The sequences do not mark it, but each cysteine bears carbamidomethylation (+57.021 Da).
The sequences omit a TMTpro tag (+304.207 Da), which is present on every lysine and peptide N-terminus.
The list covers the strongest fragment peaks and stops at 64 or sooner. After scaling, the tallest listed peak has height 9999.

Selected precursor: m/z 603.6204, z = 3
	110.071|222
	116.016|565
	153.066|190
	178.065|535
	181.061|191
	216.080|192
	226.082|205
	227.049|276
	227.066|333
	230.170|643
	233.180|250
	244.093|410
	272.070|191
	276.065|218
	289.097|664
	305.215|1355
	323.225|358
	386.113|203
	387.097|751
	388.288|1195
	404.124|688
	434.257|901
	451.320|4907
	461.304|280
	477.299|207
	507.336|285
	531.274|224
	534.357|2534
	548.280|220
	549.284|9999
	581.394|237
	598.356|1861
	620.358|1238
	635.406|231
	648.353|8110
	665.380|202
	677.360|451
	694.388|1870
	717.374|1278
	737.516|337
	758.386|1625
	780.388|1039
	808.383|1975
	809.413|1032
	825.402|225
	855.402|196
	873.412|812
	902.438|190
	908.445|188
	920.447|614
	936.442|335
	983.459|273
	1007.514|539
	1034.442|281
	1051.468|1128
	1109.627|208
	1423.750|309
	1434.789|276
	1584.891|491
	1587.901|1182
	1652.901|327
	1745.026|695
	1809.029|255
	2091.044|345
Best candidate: EDVCQDCM[Oxidation]K, probability 99%
Mods: oxidation on M8
Theoretical neutral mass: 1807.8400 Da
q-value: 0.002
Protein: Prosaposin (Psap, P10960)
Species: Rattus norvegicus
Observed mass: 1807.839 Da
Termini: one end was not made by the enzyme
Residues the ladder does not order: none
Assigned peaks:
	110.071|222 "?"
	116.016|565 "?"
	153.066|190 "?"
	178.065|535 "?"
	181.061|191 "?"
	216.080|192 "?"
	226.082|205 "?"
	227.049|276 "?"
	227.066|333 "?"
	230.170|643 "?"
	233.180|250 "?"
	244.093|410 "int QD"
	272.070|191 "?"
	276.065|218 "int DC"
	289.097|664 "int CQ"
	305.215|1355 "tag ion"
	323.225|358 "?"
	386.113|203 "?"
	387.097|751 "?"
	388.288|1195 "?"
	404.124|688 "int CQD"
	434.257|901 "b1+"
	451.320|4907 "y1+"
	461.304|280 "?"
	477.299|207 "?"
	507.336|285 "?"
	531.274|224 "b2-H2O+"
	534.357|2534 "y2-CH4SO+"
	548.280|220 "?"
	549.284|9999 "b2+"
	581.394|237 "?"
	598.356|1861 "y2+"
	620.358|1238 "a3+"
	635.406|231 "?"
	648.353|8110 "b3+"
	665.380|202 "?"
	677.360|451 "?"
	694.388|1870 "y3-CH4SO+"
	717.374|1278 "?"
	737.516|337 "?"
	758.386|1625 "y3+"
	780.388|1039 "a4+"
	808.383|1975 "b4+"
	809.413|1032 "y4-CH4SO+"
	825.402|225 "?"
	855.402|196 "y4-H2O+"
	873.412|812 "y4+"
	902.438|190 "?"
	908.445|188 "a5+"
	920.447|614 "?"
	936.442|335 "b5+"
	983.459|273 "y5-H2O+"
	1007.514|539 "?"
	1034.442|281 "b6-NH3+"
	1051.468|1128 "b6+"
	1109.627|208 "?"
	1423.750|309 "?"
	1434.789|276 "?"
	1584.891|491 "?"
	1587.901|1182 "?"
	1652.901|327 "?"
	1745.026|695 "?"
	1809.029|255 "?"
	2091.044|345 "?"

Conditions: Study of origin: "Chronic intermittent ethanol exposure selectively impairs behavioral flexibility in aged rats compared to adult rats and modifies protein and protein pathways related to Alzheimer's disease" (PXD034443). The sample derives from Rattus norvegicus. Conditions of this sample: material: hippocampus; time: young adult (8 weeks old at start); tmt mix: ethanol gavage and water gavage rats; fraction: 12. The digesting enzyme was trypsin. Mass spectrometer: Q Exactive HF.